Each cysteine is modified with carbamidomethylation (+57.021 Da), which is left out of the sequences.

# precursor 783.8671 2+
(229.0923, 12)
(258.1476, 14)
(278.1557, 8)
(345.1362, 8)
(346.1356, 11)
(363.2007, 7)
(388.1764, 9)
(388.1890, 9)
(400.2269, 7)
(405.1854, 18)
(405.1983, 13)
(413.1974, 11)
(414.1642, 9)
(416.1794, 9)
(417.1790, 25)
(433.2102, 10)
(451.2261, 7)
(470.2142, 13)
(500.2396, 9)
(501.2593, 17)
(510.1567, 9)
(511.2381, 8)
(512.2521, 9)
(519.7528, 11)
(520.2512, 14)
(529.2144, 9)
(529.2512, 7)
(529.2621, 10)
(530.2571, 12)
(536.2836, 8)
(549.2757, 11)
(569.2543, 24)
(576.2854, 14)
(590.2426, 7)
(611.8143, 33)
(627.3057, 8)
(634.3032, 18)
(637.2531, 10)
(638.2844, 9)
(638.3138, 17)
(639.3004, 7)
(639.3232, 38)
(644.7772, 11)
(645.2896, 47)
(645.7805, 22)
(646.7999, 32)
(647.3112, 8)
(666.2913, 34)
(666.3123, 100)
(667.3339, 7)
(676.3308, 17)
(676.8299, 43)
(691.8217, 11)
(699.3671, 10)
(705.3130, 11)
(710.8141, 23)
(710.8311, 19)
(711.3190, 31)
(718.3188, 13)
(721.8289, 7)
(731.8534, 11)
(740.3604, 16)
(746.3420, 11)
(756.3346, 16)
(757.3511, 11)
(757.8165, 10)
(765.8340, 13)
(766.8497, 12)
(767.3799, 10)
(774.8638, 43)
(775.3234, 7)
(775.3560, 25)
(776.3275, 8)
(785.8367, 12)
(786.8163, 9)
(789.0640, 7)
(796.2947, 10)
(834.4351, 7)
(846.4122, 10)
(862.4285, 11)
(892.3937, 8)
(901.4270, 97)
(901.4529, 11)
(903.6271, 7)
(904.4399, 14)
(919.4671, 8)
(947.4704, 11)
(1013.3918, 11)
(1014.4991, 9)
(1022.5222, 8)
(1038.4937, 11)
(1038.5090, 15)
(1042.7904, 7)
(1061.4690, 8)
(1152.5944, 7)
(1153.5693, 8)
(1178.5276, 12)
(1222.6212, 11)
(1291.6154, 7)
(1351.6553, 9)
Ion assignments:
258.15 y2-H2O
345.14 b3
388.18 y3-NH3
405.20 y3
416.18 b4
451.23 y7++
511.24 y8-NH3++
519.75 y8++
520.25 y8++ iso1
529.26 b5
576.29 y9++
611.81 y10++
666.31 b6
667.33 y11-H2O++
676.33 y11++
705.31 y5
710.83 b12++
731.85 y12-NH3++
740.36 y12++
746.34 b7-NH3
774.86 p-H2O++
775.36 p-NH3++
862.43 b8
901.45 y7
1038.49 y8
1222.62 y10
1291.62 b11
1351.66 y11
Rank 1: SQEALHPVHYEEK (prob. 99%)
PTMs: none
Error: -17.7 ppm
Bonds covered: 10 of 12
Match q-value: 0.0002
Specificity: one end was not made by the enzyme
Order not shown by the fragments: P7-V8, H9-Y10

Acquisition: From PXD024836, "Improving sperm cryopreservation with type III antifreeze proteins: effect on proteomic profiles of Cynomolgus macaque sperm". Experimental condition: organism: Macaca fascicularis; material: sperm. Proteolysis: trypsin. Tandem mass spectra were obtained on timsTOF Pro.